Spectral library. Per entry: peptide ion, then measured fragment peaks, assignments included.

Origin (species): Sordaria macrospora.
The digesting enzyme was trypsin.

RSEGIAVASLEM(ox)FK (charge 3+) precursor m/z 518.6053
120.08 , 6.3 imm(F)
129.10 , 5.3 y1-H2O
136.08 , 7.3
143.12 , 11.1 internal-GI-CO
147.11 , 5.0 y1
171.11 , 5.8 internal-GI
173.13 , 8.4 internal-SL-CO
183.11 , 12.7 internal-SL-H2O
201.12 , 14.3 internal-SL
285.13 , 4.1
294.18 , 7.4 y2
299.06 , 5.2
328.16 , 4.9
377.22 , 7.0 y3-CH4SO
430.20 , 14.5 b4
441.22 , 7.2 y3
448.20 , 4.1
506.26 , 6.7 y9++
515.29 , 9.8 a5
543.29 , 32.8 b5
552.25 , 4.5 y4-H2O
560.35 , 4.3
570.26 , 17.8 y4
586.33 , 21.4 a6
614.32 , 100.0 b6
619.34 , 6.1 y5-CH4SO
638.29 , 8.0
683.34 , 10.8 y5
685.40 , 16.1 a7
686.40 , 5.2
706.38 , 17.0 y6-CH4SO
713.39 , 30.9 b7
770.37 , 26.2 y6
777.41 , 18.8 y7-CH4SO
784.42 , 7.3 b8
808.40 , 6.8
810.46 , 4.8
824.41 , 6.0
841.41 , 24.4 y7
853.45 , 4.6 b9-H2O
How sure: 99%